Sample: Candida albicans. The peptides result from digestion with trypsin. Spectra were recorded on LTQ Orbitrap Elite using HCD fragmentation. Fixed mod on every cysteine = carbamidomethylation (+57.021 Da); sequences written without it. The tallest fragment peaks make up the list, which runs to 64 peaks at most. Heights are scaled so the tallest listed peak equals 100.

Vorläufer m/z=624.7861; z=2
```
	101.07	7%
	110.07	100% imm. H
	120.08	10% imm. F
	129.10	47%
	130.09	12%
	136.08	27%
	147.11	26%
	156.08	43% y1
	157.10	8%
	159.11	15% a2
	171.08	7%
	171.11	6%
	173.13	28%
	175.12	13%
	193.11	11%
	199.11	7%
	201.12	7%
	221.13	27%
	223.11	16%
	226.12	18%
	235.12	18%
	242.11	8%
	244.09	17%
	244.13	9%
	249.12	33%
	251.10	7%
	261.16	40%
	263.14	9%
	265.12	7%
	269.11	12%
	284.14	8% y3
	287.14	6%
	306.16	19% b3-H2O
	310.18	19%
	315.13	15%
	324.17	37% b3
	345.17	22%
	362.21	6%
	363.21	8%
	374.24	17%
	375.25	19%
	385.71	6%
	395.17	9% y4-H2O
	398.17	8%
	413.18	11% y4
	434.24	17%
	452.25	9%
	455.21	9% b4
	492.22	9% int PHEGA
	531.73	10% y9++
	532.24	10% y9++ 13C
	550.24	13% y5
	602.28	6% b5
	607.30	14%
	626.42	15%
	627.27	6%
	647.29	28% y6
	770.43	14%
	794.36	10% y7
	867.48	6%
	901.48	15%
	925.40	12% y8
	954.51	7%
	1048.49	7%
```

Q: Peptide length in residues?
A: 11 residues.

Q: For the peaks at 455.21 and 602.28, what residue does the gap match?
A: The spacing comes out at 147.07. That corresponds to phenylalanine (F), residue mass 147.07.

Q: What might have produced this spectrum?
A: SVHMFPHEGAH 99%

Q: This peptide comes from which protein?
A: Serine hydrolase (CAALFM_C307700WA, Q5ADX4), residues 223 to 233.